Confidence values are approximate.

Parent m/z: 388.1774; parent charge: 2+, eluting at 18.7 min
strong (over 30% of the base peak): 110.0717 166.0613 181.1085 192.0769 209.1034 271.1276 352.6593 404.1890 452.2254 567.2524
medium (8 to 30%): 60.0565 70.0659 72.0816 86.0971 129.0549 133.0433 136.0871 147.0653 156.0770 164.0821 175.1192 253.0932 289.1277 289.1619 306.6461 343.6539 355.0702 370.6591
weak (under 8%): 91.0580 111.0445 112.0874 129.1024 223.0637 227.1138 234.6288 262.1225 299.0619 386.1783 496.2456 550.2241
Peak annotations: 110.0717 (imm. H); 112.0874 (imm. R-NH3); 181.1085 (a2); 209.1034 (b2); 253.0932 (int HD); 289.1277 (b6-NH3^2); 343.6539 (y6-H2O^2); 352.6593 (y6^2); 386.1783 (int DGGR); 452.2254 (y4); 550.2241 (y5-NH3); 567.2524 (y5)
Interpretation: AHDGGRY
How sure: probable, 95%
PTMs: none
Molecular formula: C32H46N12O11
Calculated monoisotopic mass: 774.3409 Da
Explained intensity: 52%
Protein match: Collagen alpha-1(I) chain (COL1A1, P02452)
Protein positions: 1209-1215
Protein's organism: Homo sapiens
Measured neutral mass: 774.340 Da

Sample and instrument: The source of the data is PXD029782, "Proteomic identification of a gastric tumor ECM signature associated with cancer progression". The sample is from Homo sapiens. Proteins were proteolysed with trypsin. Data were collected with HCD fragmentation on Q Exactive.